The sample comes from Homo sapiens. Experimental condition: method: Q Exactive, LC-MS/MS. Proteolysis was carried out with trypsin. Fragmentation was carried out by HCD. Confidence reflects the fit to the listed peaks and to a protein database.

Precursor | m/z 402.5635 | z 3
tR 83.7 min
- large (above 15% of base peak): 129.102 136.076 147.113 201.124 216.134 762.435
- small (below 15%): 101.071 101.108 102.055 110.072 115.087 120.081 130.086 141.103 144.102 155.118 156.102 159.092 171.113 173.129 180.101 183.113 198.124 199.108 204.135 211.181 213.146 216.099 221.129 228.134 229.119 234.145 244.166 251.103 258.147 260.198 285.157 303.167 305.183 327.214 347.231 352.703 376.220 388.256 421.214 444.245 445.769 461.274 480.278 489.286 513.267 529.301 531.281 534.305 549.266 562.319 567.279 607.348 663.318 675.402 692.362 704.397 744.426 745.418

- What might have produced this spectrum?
  DISKSLTNLSK - confident, 99%

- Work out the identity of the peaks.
  y1+ 147.11, y2+ 234.15, y3+ 347.23, y4+ 461.27, y5+ 562.32, y6+ 675.40, y7+ 762.44, y8++ 445.77, y9++ 489.29, b2+ 229.12, b4+ 444.25, b5+ 531.28, y1-H2O+ 129.10, y1-NH3+ 130.09, y2-H2O+ 216.13, y7-H2O+ 744.43, y9-H2O++ 480.28, b5-H2O+ 513.27, a2+ 201.12, internal TN 216.10, internal NL 228.13, internal SKS-H2O 285.16, internal SKS 303.17, imm(K) 101.11